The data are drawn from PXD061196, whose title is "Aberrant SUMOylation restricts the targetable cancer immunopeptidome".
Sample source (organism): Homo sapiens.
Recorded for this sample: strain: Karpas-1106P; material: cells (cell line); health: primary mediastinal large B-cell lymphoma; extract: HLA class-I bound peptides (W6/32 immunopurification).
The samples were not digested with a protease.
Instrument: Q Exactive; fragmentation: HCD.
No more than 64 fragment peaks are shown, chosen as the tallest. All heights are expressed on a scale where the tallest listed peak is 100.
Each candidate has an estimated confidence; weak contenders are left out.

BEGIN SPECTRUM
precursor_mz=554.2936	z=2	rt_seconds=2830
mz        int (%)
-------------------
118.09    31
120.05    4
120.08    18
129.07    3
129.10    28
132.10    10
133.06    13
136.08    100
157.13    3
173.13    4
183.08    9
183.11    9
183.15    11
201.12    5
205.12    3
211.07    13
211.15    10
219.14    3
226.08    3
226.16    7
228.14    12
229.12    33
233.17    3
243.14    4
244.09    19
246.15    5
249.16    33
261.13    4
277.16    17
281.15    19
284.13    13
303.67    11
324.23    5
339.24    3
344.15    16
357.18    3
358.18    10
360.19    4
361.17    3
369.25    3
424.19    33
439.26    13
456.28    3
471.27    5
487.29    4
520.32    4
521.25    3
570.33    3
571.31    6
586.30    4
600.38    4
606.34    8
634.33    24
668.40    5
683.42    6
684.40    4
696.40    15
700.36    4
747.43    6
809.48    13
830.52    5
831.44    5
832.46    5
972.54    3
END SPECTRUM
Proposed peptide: YLM[Oxidation]PIIDQV
Reliability: confident, 99%
Calculated monoisotopic mass: 1106.5682 Da
Mass error: +4.0 ppm
Source protein: TBC1 domain family member 20 (TBC1D20, Q96BZ9)
Residues: 191-199
Order not shown by the fragments: Y1-L2
Interpreted peaks: 136.08 = Imm-Y, 229.12 = y2-NH3+, 424.19 = b3+, 249.16 = a2+, 118.09 = y1+, 634.33 = b5+, 244.09 = internal DQ, 277.16 = b2+, 344.15 = y3-NH3+, 439.26 = internal PIID, 228.14 = y2-H2O+, 183.15 = internal PI-CO, 211.15 = internal PI, 358.18 = internal LM[Oxidation]P, 606.34 = a5+, 683.42 = b6-CH4SO+, 831.44 = y7+, 324.23 = internal PII, 471.27 = internal LM[Oxidation]PI, 246.15 = y2+, 261.13 = internal LM[Oxidation], 684.40 = y6+, 360.19 = b3-CH4SO+, 570.33 = b5-CH4SO+, 357.18 = internal IDQ, 361.17 = y3+, 521.25 = b4+